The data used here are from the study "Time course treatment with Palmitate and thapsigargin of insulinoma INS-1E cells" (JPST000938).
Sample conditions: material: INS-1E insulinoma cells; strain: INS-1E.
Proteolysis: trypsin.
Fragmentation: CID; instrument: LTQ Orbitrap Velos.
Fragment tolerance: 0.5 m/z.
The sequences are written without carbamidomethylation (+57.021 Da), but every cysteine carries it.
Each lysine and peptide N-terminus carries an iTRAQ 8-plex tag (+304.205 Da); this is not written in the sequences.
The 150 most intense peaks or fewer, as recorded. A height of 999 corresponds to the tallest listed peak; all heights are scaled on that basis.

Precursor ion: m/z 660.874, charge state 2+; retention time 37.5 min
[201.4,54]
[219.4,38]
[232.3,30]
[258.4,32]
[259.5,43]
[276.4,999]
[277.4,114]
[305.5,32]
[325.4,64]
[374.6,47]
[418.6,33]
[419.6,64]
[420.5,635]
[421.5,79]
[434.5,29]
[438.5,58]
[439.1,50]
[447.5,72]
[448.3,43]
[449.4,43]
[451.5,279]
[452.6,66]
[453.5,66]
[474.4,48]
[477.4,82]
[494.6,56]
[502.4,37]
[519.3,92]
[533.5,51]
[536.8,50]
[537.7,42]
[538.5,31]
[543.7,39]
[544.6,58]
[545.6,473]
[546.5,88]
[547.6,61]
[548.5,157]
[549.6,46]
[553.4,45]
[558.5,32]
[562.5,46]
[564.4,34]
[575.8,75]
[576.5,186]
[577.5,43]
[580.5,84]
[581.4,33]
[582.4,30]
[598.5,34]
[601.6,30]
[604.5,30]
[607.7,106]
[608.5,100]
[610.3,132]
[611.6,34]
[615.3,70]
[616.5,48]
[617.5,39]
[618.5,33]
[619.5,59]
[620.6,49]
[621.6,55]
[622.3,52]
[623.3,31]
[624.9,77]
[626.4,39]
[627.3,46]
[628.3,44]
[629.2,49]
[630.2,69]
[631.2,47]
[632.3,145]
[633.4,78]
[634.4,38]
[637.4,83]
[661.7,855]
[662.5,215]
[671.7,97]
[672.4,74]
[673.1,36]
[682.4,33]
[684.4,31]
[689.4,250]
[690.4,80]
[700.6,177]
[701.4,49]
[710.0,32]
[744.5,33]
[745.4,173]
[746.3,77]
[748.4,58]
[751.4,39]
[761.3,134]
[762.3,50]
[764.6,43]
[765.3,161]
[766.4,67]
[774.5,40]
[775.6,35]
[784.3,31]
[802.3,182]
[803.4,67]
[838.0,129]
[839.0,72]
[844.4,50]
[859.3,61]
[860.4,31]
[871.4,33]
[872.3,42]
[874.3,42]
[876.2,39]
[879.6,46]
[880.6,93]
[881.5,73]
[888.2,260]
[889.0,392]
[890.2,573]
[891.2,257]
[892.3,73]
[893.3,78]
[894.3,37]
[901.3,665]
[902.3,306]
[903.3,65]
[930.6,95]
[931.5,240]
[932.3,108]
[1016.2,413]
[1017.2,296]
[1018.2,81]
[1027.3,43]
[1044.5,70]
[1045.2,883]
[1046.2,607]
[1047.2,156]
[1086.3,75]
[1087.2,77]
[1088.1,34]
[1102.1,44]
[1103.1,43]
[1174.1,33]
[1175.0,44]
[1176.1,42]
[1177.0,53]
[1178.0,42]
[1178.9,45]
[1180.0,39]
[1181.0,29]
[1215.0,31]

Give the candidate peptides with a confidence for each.
DGVILGADTR (prob. 0.98)

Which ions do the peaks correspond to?
ion	m/z
y2	276.4
b1	420.5
b1+i	421.5
y9^2	451.5
b2	477.4
y5	519.3
b3	576.5
b3+i	577.5
y6	632.3
y6+i	633.4
b4	689.4
b4+i	690.4
y7	745.4
y7+i	746.3
b5	802.3
b5+i	803.4
y8	844.4
y9	901.3
y9+i	902.3
b7	930.6

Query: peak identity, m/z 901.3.
You are looking at y9 at m/z 901.3, which corresponds to the last 9 residues (GVILGADTR), charge 1+.

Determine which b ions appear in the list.
b1, b2, b3, b4, b5 and b7.

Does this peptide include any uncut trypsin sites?
No missed sites.